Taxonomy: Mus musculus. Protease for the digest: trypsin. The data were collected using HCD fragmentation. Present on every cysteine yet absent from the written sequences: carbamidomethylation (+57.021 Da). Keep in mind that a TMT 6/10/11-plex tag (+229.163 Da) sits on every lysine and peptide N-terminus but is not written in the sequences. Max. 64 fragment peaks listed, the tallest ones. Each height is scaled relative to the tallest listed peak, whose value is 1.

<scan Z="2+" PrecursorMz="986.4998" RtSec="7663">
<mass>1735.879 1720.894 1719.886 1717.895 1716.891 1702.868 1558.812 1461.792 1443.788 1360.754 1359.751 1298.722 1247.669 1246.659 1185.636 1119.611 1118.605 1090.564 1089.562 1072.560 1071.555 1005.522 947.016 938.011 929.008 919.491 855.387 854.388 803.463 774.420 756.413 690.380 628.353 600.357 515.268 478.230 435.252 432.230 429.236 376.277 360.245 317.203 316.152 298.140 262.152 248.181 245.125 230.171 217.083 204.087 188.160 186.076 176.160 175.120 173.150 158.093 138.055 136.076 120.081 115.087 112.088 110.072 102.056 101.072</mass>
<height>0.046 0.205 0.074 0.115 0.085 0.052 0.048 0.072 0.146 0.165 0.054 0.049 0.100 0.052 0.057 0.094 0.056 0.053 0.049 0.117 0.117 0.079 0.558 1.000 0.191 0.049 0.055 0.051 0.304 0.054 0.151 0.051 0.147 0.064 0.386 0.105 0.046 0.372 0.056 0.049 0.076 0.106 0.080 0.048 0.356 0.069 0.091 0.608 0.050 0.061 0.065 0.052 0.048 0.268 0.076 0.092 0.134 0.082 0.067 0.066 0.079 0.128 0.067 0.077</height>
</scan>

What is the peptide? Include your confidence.
#1 SDT(ph)LQISDLLVSESR - 99%

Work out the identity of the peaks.
y1 175.12
y2 262.15
y4 478.23
y6 690.38
y7 803.46
y9 1005.52
y10 1118.61
y11 1246.66
y12 1359.75
b1 317.20
b2 432.23
b5 854.39
y1-NH3 158.09
y2-NH3 245.13
b3-H3PO4 515.27
b4-H3PO4 628.35
b5-H3PO4 756.41
b8-H3PO4 1071.56
ISD-H2O internal 298.14
ISD internal 316.15
ISDL internal 429.24
immonium Q 101.07
immonium E 102.06
immonium R-NH3 112.09
tag ion 230.17
b5 M+1 855.39
b8-H3PO4 M+1 1072.56

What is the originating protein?
Microtubule-associated protein 2 (Map2, P20357), residues 1258 to 1272.

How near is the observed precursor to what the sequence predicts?
Against the calculated m/z of 986.4955, the error is +4.4 ppm.

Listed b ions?
b1, b2 and b5.